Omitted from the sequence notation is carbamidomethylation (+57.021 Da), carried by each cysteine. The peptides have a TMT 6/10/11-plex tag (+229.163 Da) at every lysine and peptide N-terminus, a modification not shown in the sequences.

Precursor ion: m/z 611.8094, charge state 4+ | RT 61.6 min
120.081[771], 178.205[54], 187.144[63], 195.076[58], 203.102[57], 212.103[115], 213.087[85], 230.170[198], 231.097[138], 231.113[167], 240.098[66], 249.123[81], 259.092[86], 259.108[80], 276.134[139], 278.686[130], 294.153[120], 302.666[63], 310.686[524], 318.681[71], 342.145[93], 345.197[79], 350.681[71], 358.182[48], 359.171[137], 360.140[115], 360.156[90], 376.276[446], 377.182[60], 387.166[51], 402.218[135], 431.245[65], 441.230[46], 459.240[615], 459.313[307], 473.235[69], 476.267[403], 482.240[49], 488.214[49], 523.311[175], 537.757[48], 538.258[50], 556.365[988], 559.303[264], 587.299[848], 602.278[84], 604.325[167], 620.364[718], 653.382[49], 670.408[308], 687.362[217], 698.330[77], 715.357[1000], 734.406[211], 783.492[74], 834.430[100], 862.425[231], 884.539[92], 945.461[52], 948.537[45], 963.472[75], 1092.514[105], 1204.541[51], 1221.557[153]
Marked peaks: 376.276 (y1 +K), 523.311 (y2 +M(ox)), 620.364 (y3 +P), 310.686 (y3^2), 734.406 (y4 +N), 948.537 (y6 +TL), 345.197 (b1 +D), 402.218 (b2 +G), 459.240 (b3 +G), 587.299 (b4 +Q), 715.357 (b5 +Q), 862.425 (b6 +F), 963.472 (b7 +T), 1092.514 (b8 +E), 1221.557 (b9 +E), 459.313 (y2-64), 556.365 (y3-64), 278.686 (y3-64^2), 670.408 (y4-64), 783.492 (y5-64), 884.539 (y6-64), 441.230 (b3-18), 698.330 (b5-17), 945.461 (b7-18), 1204.541 (b9-17), 431.245 (a3), 559.303 (a4), 687.362 (a5), 834.430 (a6), 203.102 (int TE-28), 212.103 (int NP), 213.087 (int TE-18), 231.097 (int TE), 231.113 (int FT-18), 249.123 (int FT), 259.092 (int EE), 276.134 (int QF), 359.171 (int QFT-18), 360.140 (int TEE), 377.182 (int QFT), 120.081 (imm(F)), 230.170 (whole tag)
Leading candidate: DGGQQFTEEFQTLNPM(ox)K (high, 99%)
Chemical formula: C101[13C]8H168N24[15N]2O35S
Calculated monoisotopic mass: 2443.2095 Da
Precursor error: -0.4 ppm
Matched intensity: 84%
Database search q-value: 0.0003
Organism: Mus musculus
Precursor neutral mass: 2443.208 Da
Order taken from the database: F10-Q11, T12-L13

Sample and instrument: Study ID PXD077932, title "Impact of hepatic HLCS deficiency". Sample organism: Mus musculus. The sample: run type: fraction series; material: liver; genotype: Hlcs floxed; time: 24 h fasted; tmt mix: eGFP-injected control and iCre-injected Hlcs liver knockout; fraction: 14. Proteolytic enzyme: trypsin. Instrument: Orbitrap Fusion Lumos, HCD.